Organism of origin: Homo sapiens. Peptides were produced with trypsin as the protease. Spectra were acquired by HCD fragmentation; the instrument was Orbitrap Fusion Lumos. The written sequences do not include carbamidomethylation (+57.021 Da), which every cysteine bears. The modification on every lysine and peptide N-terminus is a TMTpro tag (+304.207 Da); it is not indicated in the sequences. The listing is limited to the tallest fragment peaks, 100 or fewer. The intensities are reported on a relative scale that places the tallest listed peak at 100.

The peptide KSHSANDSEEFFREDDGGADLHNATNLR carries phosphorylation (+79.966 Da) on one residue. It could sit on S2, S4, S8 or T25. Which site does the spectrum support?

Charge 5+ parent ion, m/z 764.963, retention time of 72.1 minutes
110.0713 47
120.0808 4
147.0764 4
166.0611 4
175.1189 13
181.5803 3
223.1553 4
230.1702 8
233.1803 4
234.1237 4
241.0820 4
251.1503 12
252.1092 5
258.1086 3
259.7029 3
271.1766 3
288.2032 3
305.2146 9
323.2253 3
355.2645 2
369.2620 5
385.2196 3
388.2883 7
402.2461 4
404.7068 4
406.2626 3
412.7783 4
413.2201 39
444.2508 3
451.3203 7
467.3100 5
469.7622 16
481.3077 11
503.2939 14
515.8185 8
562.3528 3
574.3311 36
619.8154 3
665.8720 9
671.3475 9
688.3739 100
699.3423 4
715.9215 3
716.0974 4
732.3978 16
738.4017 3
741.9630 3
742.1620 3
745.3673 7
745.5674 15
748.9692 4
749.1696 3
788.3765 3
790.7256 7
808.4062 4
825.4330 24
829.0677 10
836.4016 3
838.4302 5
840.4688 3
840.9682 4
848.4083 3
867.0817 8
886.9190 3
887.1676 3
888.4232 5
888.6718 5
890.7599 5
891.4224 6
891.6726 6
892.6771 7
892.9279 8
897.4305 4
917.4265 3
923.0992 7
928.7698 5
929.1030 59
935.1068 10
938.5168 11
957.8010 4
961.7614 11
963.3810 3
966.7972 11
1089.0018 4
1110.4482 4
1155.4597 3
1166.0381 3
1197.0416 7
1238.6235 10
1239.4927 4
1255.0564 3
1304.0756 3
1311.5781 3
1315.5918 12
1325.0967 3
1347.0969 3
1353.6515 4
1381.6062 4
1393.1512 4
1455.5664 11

The location is S4: KSHS(+79.97)ANDSEEFFREDDGGADLHNATNLR. The fragment evidence, b2^2 at 412.7783 and b3^2 at 481.3077, agrees with S4 but not with S2. Putting the modification on S4 matches y21^2 at 1197.0416 and y24^2 at 1347.0969; putting it on S8 does not. With the modification on S4 there is a fit to y7^2 at 413.2201, y5 at 574.3311 and y6 at 688.3739; with it on T25 there is not.

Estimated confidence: 95%
Ions assigned: 688.3739 -> y6; 110.0713 -> imm. H; 413.2201 -> y7^2; 574.3311 -> y5; 825.4330 -> y7; 469.7622 -> y8^2; 745.5674 -> p-98^5 M+1; 503.2939 -> y4; 175.1189 -> y1; 251.1503 -> LH internal; 481.3077 -> b3^2; 961.7614 -> b20^3; 938.5168 -> y8; 1238.6235 -> y12; 305.2146 -> tag ion; 665.8720 -> b7-98^2; 671.3475 -> y6-17; 515.8185 -> b4-98^2; 745.3673 -> p-98^5; 1197.0416 -> y21^2; 838.4302 -> b10-98^2; 369.2620 -> b1^2; 252.1092 -> HN internal; 404.7068 -> y7-17^2; 808.4062 -> y7-17; 223.1553 -> LH-28 internal; 412.7783 -> b2^2; 1353.6515 -> y13; 1393.1512 -> b20-98^2; 402.2461 -> y3; 1381.6062 -> y25-98^2; 1089.0018 -> y19^2; 120.0808 -> imm. F; 288.2032 -> y2; 619.8154 -> y12^2; 1311.5781 -> y23^2; 385.2196 -> y3-17; 1347.0969 -> y24^2; 271.1766 -> y2-17